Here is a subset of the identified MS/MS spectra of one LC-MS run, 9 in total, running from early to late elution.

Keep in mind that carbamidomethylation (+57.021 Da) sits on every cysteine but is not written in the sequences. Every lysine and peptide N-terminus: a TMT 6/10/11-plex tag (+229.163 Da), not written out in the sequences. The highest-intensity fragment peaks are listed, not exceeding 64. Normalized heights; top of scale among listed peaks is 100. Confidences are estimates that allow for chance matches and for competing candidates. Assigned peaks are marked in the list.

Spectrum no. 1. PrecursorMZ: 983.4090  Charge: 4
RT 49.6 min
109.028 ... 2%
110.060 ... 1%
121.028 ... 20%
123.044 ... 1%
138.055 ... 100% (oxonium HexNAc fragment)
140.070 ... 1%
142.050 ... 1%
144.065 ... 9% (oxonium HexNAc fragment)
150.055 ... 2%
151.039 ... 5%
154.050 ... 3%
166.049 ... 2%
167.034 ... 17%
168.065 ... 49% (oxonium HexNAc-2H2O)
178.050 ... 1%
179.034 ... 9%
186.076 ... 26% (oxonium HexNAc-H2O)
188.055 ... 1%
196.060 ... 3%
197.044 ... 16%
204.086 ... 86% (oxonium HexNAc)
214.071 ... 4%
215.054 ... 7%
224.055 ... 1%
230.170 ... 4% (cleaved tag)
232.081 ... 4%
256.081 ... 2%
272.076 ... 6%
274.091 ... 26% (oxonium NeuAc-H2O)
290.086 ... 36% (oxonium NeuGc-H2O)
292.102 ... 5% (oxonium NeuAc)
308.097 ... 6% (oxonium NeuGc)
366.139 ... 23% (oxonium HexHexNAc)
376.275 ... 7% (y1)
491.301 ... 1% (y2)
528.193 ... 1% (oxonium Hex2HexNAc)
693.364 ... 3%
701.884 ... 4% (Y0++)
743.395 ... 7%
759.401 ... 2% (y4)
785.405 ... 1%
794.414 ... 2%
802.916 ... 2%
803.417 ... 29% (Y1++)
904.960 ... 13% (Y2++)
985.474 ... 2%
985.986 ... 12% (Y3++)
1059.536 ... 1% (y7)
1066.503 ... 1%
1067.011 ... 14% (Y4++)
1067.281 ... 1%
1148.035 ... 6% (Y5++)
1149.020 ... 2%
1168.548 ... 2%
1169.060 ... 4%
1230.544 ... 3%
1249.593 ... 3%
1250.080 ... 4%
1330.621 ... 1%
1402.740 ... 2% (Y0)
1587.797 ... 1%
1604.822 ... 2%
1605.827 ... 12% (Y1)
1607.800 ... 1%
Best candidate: N[Glycan:HexNAc4Hex5NeuAc1NeuGc2]ATQHMDK (highly likely, 90%)

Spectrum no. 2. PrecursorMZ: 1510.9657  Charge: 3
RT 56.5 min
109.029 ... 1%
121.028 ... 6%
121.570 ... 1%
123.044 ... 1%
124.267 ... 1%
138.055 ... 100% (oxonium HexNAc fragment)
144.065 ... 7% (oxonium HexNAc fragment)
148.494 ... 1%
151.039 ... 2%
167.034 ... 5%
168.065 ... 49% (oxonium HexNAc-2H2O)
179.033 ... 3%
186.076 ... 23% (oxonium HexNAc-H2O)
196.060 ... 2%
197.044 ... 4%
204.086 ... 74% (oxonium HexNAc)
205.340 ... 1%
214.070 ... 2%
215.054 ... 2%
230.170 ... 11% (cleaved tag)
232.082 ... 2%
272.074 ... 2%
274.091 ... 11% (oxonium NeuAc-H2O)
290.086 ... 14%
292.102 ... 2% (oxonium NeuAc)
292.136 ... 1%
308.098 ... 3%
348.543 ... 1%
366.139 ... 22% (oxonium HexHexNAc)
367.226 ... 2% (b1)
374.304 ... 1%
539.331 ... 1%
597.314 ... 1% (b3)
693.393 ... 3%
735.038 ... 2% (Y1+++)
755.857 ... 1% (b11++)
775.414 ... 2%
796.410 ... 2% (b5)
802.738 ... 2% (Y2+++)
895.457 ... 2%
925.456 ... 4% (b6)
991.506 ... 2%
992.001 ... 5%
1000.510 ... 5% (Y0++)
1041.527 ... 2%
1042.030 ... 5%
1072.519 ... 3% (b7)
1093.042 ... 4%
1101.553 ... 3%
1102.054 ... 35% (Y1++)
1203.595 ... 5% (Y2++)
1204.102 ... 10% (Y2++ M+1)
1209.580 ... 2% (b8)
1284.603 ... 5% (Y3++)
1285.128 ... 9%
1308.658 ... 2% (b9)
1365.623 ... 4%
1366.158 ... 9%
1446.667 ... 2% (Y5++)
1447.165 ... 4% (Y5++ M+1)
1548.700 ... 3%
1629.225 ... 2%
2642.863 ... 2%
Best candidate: HTEQAEFHVSDNK plus an N-glycan near 2530 Da; its composition is open, taking the precursor as the M+1 isotope peak (highly likely, 90%)

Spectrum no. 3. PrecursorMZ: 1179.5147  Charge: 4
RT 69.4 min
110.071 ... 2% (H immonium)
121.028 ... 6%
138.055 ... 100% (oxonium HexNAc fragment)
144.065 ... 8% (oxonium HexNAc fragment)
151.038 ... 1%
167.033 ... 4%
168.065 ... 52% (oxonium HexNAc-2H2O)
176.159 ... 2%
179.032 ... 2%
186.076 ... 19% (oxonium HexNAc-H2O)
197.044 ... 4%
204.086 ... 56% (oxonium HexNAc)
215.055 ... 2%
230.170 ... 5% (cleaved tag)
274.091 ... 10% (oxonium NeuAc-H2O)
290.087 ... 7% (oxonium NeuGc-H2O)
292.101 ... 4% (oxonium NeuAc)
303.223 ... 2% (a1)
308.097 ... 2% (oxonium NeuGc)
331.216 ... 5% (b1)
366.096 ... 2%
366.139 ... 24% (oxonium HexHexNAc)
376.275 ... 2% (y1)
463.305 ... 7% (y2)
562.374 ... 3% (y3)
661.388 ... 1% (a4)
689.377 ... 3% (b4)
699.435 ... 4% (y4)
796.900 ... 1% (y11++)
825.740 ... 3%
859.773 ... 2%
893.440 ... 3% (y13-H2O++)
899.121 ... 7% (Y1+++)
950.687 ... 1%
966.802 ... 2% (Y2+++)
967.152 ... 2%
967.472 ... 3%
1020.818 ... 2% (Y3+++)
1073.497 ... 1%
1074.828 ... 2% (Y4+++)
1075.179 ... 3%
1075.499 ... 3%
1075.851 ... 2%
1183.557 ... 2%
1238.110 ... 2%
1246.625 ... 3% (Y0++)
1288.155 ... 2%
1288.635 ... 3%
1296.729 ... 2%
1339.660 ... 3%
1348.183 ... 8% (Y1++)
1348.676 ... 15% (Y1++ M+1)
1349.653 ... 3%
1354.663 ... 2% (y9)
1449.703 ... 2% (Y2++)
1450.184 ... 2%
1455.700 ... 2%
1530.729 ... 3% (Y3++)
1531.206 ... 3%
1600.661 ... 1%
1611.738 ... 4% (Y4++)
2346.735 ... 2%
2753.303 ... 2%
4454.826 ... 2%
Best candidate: TPFNPN[Glycan:HexNAc4Hex5NeuAc1NeuGc1]HTYESEFHVSK isolated at M+2 (highly likely, 90%)

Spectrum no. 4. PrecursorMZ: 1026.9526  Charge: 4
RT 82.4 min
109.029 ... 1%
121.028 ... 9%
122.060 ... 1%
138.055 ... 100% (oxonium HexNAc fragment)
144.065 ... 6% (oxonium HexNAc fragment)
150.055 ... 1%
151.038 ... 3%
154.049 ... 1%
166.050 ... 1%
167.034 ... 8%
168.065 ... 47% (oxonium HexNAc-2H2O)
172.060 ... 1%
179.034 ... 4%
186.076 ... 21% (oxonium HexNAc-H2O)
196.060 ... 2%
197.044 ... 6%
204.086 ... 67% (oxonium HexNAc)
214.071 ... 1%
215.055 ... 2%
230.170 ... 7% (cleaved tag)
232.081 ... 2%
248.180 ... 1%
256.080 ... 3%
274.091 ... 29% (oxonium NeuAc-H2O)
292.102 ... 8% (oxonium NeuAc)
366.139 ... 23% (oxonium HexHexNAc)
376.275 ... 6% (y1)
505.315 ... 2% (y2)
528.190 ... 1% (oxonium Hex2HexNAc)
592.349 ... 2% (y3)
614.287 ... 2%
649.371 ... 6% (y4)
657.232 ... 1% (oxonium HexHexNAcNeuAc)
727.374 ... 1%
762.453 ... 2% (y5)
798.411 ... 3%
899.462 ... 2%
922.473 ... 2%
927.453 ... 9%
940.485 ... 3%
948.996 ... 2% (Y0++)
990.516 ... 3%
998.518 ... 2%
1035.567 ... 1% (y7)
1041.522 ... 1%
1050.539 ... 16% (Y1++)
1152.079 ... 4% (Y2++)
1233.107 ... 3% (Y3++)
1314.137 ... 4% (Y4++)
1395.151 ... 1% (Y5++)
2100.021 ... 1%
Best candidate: NSSLCALCIGSEK, glycosylated (about 2206 Da of glycan, composition uncertain), taking the precursor as the M+2 isotope peak (highly likely, 90%)

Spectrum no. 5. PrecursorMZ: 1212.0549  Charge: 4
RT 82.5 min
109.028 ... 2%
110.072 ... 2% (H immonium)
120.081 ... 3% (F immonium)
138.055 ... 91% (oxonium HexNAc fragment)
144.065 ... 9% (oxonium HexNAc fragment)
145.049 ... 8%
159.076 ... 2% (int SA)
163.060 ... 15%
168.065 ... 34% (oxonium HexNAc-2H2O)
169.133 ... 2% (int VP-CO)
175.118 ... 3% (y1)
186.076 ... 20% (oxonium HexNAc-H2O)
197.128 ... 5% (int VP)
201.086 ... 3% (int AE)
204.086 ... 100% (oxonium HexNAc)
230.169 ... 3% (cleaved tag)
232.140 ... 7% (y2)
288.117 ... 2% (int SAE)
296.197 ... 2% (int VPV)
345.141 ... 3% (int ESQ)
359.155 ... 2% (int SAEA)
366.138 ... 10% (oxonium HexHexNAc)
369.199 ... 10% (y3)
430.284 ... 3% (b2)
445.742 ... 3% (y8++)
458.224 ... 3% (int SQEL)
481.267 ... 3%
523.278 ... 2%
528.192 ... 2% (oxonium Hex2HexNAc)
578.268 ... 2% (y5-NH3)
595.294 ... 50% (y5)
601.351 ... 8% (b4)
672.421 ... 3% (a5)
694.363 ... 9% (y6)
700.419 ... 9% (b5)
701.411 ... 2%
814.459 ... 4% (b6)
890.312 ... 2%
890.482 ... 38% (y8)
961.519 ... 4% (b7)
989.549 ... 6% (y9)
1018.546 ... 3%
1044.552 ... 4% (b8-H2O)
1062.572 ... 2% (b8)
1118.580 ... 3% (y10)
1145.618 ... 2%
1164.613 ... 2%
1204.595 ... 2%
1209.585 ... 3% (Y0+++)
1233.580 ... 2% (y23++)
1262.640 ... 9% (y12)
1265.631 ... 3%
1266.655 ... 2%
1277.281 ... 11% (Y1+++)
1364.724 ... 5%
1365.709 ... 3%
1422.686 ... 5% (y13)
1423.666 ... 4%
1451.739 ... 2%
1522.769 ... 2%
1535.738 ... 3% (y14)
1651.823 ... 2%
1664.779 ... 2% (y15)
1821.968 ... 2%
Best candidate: SLGNVN[Glycan:HexNAc2Hex5]FTVSAEAVESQELCGSEVPVVPEHGR isolated at M+2 (highly likely, 90%)

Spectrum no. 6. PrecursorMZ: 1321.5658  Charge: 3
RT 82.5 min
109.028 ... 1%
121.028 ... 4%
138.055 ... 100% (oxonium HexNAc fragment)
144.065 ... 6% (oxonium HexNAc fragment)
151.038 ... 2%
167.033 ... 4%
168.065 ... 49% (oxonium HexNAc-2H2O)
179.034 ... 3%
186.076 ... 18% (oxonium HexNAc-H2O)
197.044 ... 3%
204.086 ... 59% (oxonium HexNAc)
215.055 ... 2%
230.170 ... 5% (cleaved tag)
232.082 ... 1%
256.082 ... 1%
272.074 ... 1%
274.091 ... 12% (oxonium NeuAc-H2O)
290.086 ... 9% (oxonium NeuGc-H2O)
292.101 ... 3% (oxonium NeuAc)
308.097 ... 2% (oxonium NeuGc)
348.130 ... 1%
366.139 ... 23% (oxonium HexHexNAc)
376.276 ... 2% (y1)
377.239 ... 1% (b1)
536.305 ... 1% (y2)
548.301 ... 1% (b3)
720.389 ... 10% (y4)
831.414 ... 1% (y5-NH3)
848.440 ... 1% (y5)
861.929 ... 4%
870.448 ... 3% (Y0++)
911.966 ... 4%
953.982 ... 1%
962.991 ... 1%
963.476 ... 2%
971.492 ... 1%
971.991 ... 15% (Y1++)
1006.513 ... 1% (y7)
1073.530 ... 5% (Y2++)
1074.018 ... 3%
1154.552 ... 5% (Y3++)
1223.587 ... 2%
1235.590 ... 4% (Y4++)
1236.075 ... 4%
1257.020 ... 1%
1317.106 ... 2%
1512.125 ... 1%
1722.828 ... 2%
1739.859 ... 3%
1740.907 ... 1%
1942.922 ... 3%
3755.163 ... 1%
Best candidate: FGN[Glycan:HexNAc4Hex5NeuAc1NeuGc1]WSAQPSCK isolated at M+2 (highly likely, 90%)

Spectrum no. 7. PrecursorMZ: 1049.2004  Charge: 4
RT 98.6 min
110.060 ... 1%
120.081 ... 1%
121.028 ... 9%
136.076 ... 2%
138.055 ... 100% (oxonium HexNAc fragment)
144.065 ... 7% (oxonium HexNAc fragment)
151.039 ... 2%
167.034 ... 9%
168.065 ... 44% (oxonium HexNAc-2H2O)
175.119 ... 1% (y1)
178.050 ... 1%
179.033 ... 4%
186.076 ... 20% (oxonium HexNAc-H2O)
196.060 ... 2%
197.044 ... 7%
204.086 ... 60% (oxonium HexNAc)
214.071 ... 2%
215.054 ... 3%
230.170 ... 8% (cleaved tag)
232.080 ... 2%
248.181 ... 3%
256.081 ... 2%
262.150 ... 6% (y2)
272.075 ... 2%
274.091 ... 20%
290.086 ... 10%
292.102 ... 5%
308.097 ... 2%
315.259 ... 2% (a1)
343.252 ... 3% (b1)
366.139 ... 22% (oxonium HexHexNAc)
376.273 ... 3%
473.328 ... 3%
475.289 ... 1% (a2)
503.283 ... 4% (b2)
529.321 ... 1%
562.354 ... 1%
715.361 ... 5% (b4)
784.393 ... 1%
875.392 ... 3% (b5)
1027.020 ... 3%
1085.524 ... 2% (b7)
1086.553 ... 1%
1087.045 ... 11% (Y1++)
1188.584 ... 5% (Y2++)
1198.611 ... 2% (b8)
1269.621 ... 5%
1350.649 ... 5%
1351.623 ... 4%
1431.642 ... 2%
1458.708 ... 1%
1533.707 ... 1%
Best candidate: LCPDCPLLAPLNDSR with an N-glycan of about 2223 Da, composition not settled, taking the precursor as the M+1 isotope peak (highly likely, 90%)

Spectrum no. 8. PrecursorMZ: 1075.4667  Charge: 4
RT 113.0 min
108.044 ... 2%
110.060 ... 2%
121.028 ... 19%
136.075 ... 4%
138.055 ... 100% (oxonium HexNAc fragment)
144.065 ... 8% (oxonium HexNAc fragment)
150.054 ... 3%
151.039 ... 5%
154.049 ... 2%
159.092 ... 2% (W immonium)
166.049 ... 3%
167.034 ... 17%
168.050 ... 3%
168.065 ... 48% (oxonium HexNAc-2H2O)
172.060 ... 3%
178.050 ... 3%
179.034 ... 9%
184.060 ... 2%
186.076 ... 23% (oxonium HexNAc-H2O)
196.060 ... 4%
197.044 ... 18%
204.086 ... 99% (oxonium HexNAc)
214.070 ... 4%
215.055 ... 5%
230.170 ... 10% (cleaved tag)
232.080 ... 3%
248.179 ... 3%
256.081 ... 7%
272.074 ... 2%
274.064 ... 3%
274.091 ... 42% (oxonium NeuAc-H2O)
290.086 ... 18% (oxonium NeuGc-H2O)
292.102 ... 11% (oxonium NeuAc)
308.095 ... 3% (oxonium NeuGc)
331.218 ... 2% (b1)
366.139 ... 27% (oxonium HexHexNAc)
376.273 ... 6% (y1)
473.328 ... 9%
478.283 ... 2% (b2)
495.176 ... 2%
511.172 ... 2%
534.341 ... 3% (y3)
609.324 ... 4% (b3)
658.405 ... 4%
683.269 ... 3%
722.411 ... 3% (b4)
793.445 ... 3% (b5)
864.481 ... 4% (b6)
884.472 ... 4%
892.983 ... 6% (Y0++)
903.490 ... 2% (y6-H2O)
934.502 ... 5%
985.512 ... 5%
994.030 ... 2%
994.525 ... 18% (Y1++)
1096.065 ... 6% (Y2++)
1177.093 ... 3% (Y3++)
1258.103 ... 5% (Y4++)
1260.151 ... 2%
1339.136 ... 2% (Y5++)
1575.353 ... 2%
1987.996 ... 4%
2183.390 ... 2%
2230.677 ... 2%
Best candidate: TFMLAASWN[Glycan:HexNAc4Hex5NeuAc2NeuGc1]GTK isolated at M+2 (highly likely, 90%)

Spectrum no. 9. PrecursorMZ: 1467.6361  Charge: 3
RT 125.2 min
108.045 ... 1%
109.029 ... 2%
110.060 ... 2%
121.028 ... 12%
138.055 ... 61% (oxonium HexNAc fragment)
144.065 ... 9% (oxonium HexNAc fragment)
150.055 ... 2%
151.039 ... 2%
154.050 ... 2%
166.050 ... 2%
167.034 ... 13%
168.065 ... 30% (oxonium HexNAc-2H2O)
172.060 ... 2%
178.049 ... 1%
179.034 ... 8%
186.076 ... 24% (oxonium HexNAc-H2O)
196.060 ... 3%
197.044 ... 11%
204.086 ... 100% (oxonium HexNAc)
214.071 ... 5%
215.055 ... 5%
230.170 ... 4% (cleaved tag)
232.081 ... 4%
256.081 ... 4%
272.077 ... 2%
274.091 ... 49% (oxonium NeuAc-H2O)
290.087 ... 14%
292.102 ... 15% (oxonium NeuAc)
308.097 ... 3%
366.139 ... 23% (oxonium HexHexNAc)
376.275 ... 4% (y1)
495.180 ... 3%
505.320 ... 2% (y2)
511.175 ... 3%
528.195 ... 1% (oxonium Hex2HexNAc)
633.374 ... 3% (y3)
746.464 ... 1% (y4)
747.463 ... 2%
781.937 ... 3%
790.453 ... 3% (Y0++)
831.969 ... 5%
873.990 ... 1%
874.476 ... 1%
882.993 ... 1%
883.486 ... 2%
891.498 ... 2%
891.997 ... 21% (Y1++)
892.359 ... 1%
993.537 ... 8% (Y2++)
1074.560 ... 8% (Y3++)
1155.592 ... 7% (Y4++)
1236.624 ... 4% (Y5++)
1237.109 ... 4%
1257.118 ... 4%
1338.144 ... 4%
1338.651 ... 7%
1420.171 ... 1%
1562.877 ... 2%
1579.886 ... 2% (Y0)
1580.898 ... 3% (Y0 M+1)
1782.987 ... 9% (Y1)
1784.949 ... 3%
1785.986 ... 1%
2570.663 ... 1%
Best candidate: FNLTEIQEK plus an N-glycan near 2821 Da; its composition is open (highly likely, 90%)

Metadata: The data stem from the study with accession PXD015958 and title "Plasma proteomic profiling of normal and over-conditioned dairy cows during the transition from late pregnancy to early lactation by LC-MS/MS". Sample origin: Bos taurus. The sample: strain: Holstein; material: blood plasma. The digesting enzyme was trypsin. Which instrument? Q Exactive Plus.